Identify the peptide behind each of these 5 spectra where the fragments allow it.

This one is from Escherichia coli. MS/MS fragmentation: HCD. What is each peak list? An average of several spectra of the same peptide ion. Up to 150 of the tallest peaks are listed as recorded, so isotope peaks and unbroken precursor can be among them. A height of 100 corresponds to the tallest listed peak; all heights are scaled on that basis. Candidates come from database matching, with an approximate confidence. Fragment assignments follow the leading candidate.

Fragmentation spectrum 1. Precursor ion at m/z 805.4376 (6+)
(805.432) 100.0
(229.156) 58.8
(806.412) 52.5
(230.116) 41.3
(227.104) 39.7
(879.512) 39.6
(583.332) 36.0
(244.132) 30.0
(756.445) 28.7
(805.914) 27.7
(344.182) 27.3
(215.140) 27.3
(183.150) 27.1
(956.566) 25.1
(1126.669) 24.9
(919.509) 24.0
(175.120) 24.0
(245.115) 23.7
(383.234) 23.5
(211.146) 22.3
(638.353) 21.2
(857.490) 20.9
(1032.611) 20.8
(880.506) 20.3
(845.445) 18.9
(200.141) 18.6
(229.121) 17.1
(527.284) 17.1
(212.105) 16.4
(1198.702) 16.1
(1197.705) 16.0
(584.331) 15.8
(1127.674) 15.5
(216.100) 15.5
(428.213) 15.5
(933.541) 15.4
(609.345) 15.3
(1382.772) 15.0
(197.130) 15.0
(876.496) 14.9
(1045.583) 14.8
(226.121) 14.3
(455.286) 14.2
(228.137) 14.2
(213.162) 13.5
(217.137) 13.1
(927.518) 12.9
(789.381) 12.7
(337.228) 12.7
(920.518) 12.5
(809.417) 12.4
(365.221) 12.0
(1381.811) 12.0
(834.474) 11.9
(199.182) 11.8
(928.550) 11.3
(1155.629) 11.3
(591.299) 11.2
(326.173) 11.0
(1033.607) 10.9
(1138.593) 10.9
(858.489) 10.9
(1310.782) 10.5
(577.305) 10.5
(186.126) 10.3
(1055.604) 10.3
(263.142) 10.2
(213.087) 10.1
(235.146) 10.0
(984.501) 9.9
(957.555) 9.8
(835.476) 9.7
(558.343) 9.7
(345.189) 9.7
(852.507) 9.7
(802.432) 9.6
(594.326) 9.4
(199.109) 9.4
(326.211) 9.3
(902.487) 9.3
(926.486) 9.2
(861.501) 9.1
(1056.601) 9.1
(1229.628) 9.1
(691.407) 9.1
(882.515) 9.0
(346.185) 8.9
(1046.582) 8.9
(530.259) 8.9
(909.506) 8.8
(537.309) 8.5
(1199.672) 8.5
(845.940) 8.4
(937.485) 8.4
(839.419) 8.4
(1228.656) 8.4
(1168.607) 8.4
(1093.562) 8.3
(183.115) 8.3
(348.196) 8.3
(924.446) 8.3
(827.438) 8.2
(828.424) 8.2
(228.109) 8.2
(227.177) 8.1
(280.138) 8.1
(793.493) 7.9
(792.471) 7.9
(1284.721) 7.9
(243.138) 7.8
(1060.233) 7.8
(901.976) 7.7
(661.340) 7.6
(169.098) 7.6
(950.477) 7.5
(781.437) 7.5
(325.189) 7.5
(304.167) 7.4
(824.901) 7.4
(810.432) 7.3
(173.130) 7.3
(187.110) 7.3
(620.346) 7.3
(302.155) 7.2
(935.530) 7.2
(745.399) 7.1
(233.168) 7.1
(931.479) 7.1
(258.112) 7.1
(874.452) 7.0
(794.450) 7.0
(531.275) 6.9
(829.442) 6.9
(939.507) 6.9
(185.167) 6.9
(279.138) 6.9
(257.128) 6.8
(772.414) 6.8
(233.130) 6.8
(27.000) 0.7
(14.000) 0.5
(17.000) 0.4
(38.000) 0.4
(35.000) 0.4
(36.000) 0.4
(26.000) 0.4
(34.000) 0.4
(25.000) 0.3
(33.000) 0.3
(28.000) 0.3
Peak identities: 175.120: y1 +R; 756.445: y6; 857.490: y7 +T; 956.566: y8 +V; 1126.669: y10 +GL; 1197.705: y11 +A; 1310.782: y12 +L; 1381.811: y13 +A; 691.407: y13(2+); 876.496: y17(2+); 1284.721: y36(3+); 216.100: b2 +SQ; 792.471: b7; 879.512: b8 +S; 537.309: b10(2+) +PP; 845.445: b15(2+); 901.976: b16(2+) +L; 1093.562: b20(2+); 200.141: y3-17(2+); 939.507: y8-17; 226.121: b4-18(2+); 861.501: b8-18; 1055.604: b10-18; 772.414: b14-18(2+); 802.432: parent-18(6+); 805.432: parent(6+); 845.940: b15(2+) iso1; 858.489: y7 iso1; 880.506: b8 iso1; 902.487: b16(2+) iso1; 957.555: y8 iso1; 1056.601: b10-18 iso1; 1127.674: y10 iso1; 1198.702: y11 iso1
Proposed peptide: SQPRPLLSPPETEEQLLAQAQQLSGYTLGELAALAGLVTPENLKR 90%
PTMs: none

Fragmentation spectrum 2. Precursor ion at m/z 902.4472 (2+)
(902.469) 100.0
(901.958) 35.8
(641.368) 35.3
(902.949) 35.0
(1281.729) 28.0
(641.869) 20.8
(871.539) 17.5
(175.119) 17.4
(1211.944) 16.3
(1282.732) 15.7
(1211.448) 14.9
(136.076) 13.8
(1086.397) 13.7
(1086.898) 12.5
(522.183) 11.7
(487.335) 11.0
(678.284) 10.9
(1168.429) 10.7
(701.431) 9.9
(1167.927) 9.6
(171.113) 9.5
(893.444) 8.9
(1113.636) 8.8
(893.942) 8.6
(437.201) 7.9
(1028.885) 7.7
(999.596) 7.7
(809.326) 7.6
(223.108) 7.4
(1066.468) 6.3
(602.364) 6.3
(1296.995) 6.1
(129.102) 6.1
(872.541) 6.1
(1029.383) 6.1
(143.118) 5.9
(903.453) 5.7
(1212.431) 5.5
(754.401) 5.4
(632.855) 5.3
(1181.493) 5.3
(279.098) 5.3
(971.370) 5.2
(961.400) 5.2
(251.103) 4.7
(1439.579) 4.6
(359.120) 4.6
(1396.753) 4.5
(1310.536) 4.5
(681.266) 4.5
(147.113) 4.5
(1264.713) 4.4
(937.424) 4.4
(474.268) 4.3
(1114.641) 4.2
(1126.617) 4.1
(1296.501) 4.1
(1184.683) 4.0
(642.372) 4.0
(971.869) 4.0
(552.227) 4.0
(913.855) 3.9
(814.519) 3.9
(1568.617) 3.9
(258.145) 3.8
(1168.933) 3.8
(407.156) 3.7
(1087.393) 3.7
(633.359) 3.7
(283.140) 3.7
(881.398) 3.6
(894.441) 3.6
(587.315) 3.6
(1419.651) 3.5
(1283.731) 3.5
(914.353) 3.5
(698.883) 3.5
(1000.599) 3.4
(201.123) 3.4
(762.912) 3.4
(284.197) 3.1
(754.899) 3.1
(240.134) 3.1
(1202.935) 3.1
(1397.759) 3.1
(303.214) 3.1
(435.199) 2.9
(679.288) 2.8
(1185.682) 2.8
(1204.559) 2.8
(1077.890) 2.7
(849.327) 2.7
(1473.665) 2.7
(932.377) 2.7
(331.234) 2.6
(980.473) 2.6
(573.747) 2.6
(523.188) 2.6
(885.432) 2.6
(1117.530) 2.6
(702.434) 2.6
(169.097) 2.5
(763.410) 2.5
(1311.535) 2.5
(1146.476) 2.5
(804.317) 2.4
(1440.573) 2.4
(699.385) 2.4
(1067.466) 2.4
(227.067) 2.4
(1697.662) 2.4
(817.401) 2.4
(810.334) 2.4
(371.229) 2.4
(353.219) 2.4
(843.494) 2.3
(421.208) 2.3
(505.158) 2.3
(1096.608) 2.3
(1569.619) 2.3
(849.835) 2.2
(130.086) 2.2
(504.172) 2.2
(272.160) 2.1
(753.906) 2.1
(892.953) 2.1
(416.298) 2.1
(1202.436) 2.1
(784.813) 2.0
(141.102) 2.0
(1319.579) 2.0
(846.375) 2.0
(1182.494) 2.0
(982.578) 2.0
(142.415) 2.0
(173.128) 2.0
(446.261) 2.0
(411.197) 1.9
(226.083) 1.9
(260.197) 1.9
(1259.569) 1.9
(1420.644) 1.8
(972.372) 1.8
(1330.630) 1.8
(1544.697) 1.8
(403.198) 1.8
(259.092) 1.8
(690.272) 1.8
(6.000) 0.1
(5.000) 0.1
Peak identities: none
Proposed peptide: not identified

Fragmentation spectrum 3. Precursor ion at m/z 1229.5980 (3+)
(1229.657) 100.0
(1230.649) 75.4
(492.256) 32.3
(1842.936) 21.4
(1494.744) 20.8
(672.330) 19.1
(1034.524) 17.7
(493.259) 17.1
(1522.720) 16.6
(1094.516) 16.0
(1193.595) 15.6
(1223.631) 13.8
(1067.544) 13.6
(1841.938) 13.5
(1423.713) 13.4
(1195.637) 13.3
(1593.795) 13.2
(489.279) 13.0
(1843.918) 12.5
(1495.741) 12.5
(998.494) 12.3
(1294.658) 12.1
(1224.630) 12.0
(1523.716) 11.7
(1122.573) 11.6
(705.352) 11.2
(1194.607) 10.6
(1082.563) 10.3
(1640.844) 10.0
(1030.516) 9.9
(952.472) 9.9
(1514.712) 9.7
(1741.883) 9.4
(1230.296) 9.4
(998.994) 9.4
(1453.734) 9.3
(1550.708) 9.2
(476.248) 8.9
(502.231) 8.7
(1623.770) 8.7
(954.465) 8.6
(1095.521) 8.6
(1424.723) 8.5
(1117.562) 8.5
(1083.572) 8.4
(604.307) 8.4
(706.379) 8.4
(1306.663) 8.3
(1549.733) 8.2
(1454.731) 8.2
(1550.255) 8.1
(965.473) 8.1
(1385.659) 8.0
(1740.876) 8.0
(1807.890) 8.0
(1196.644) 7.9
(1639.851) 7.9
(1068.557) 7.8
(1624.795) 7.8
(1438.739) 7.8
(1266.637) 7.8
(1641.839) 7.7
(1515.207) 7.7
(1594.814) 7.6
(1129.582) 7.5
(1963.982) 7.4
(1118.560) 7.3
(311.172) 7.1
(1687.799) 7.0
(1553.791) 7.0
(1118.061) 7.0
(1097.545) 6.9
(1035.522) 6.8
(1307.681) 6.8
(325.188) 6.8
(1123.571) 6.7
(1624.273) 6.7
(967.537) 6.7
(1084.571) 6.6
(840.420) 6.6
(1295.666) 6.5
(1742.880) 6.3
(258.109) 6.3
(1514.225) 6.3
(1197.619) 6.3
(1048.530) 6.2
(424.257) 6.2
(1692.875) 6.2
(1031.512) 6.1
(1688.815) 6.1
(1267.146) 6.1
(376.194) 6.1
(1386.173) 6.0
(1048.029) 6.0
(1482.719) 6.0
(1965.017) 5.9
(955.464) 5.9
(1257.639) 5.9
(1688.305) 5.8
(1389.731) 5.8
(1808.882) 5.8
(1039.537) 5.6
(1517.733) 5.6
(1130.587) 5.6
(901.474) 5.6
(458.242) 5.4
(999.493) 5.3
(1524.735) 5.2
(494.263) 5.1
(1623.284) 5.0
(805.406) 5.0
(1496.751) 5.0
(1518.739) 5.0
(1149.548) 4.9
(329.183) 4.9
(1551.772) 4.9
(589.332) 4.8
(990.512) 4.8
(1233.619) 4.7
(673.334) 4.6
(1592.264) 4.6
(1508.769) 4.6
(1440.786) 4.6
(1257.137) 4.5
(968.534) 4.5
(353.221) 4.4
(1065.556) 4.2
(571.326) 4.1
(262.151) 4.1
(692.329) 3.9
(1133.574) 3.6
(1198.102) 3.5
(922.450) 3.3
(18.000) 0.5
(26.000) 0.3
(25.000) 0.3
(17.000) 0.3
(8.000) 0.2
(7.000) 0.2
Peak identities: 262.151: y2 +SR; 376.194: y3 +N; 489.279: y4 +L; 604.307: y5 +D; 705.352: y6 +T; 965.473: y8 +M(+15.99)L; 1094.516: y9 +E; 1193.595: y10 +V; 1306.663: y11 +L; 1453.734: y12 +F; 1514.225: y28(2+); 1549.733: y29(2+) +A; 1623.284: y30(2+) +F; 589.332: b6; 901.474: y8-64; 1030.516: y9-64; 1129.582: y10-64; 1389.731: y12-64; 1517.733: y29-64(2+); 353.221: b4-18; 424.257: b5-18; 571.326: b6-18; 998.494: b11-17; 1423.713: b15-18; 1494.744: b16-18; 1624.795: b17-17; 1482.719: b29-18(2+); 1843.918: parent(2+); 999.493: b11-17 iso1; 1031.512: y9-64 iso1; 1095.521: y9 iso1; 1130.587: y10-64 iso1; 1194.607: y10 iso1; 1307.681: y11 iso1; 1424.723: b15-18 iso1; 1454.731: y12 iso1; 1495.741: b16-18 iso1; 1496.751: b16-18 iso2; 1514.712: y28(2+) iso1; 1515.207: y28(2+) iso2; 1550.255: y29(2+) iso1; 1623.770: y30(2+) iso1; 1624.273: y30(2+) iso2
Proposed peptide: SLIGAFAGSNPAAFHAEDGSGYLFLVEM(+15.99)LTDLNSR 90%
PTMs: oxidation on M28; Organism: Escherichia coli

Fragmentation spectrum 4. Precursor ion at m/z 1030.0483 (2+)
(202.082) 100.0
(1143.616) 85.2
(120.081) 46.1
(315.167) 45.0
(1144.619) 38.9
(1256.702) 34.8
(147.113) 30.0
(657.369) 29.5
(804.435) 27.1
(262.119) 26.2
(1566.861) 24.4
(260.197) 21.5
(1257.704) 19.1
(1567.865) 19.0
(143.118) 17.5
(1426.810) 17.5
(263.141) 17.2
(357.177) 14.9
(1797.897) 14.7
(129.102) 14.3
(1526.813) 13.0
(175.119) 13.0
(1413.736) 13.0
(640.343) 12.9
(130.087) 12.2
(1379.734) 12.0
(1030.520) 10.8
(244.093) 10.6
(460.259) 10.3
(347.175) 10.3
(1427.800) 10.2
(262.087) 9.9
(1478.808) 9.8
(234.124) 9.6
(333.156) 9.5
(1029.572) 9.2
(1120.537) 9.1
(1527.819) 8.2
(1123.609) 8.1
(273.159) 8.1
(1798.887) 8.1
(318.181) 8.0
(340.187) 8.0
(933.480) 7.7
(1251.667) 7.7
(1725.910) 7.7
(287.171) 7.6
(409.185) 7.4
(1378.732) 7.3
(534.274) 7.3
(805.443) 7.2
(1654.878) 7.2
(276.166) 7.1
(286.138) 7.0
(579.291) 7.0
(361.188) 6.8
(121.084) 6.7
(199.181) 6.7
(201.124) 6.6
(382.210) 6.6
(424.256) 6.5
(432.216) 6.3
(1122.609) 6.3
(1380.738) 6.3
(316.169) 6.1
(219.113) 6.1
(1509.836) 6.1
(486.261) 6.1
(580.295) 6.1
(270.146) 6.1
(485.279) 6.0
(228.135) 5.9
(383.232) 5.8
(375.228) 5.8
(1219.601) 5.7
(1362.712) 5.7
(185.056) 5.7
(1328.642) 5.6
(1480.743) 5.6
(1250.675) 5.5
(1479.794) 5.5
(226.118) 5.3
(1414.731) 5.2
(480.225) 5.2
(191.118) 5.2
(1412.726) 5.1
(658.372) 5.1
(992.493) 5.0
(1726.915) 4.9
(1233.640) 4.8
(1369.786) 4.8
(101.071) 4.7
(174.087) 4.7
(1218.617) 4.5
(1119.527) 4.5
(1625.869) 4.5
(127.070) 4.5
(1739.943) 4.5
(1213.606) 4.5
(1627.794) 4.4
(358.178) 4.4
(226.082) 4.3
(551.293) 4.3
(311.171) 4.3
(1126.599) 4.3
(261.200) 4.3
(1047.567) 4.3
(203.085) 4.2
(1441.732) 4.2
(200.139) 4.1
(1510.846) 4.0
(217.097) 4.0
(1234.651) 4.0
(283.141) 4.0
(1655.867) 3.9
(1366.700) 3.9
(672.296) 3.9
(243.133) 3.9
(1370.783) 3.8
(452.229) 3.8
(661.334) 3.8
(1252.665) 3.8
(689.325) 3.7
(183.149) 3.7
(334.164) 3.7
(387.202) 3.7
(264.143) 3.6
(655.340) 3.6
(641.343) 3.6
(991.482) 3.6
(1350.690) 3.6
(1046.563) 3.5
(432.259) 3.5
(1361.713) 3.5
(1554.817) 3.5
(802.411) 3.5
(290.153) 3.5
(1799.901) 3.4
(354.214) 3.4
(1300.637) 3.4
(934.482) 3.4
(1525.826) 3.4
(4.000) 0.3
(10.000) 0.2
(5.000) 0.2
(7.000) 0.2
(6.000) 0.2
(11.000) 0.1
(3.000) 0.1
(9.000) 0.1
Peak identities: 175.119: y1 +R; 276.166: y2 +T; 432.259: y4 +GV; 657.369: y6 +PQ; 804.435: y7 +F; 933.480: y8 +E; 1046.563: y9 +L; 1143.616: y10 +P; 1256.702: y11 +L; 1369.786: y12 +I; 1426.810: y13 +G; 486.261: b5; 640.343: y6-17; 1509.836: y14-64; 1566.861: y15-64; 185.056: b2-18; 672.296: b7-18; 262.087: int GM(+15.99)G; 283.141: int PQG; 340.187: int PLE; 382.210: int PQGV; 101.071: Q immonium; 120.081: F immonium; 121.084: F immonium iso1; 641.343: y6-17 iso1; 658.372: y6 iso1; 805.443: y7 iso1; 934.482: y8 iso1; 1047.567: y9 iso1; 1144.619: y10 iso1; 1257.704: y11 iso1; 1370.783: y12 iso1; 1427.800: y13 iso1; 1510.846: y14-64 iso1; 1567.865: y15-64 iso1
Proposed peptide: SN(+0.98)LIGM(+15.99)GILPLEFPQGVTR 99%
PTMs: deamidation on N2 and oxidation on M6; Organism: Escherichia coli

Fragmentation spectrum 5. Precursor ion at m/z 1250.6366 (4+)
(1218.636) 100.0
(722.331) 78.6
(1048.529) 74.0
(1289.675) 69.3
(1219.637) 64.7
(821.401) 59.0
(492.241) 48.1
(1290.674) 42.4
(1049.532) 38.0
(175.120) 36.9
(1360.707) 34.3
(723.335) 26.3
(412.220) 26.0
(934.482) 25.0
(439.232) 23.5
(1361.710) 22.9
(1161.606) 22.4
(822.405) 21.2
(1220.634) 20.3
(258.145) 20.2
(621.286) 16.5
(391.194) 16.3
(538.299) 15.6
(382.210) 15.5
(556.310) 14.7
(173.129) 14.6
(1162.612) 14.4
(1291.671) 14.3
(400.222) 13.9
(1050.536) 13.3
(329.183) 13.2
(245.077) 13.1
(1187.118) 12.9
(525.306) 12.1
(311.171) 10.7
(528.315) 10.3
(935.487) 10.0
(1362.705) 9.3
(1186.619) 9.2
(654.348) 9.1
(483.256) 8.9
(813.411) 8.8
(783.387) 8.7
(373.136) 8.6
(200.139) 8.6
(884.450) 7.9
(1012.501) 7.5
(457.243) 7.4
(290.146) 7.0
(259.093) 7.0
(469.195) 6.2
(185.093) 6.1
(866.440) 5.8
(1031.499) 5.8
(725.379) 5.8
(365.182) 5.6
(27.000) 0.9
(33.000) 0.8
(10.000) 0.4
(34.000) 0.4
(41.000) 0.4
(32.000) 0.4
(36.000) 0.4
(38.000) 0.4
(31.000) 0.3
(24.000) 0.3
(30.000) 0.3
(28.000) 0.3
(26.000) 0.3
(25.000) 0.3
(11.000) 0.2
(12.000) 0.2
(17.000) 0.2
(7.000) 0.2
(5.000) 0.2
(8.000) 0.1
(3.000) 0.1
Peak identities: 175.120: y1 +R; 290.146: y2 +D; 391.194: y3 +T; 492.241: y4 +T; 621.286: y5 +E; 722.331: y6 +T; 821.401: y7 +V; 934.482: y8 +I; 1048.529: y9 +N; 1161.606: y10 +L; 1218.636: y11 +G; 1289.675: y12 +A; 258.145: b3 +SLG; 329.183: b4 +A; 400.222: b5 +A; 457.243: b6 +G; 556.310: b7 +V; 813.411: b9 +QE; 884.450: b10 +A; 1360.707: b14; 1186.619: b23(2+); 1031.499: y9-17; 311.171: b4-18; 382.210: b5-18; 439.232: b6-18; 538.299: b7-18; 866.440: b10-18; 173.129: a2; 528.315: a7; 185.093: int PS; 245.077: int DE; 259.093: int EE; 373.136: int DEQ; 412.220: int PSIN; 525.306: int PSINI; 654.348: int PSINIE; 723.335: y6 iso1; 822.405: y7 iso1; 935.487: y8 iso1; 1049.532: y9 iso1; 1050.536: y9 iso2; 1162.612: y10 iso1; 1187.118: b23(2+) iso1; 1219.637: y11 iso1; 1220.634: y11 iso2; 1290.674: y12 iso1; 1291.671: y12 iso2; 1361.710: b14 iso1; 1362.705: b14 iso2
Proposed peptide: SLGAAGVQEAIYSLLMLEHGFIAPSINIEELDEQAAGLNIVTETTDR 90%
PTMs: none; Organism: Escherichia coli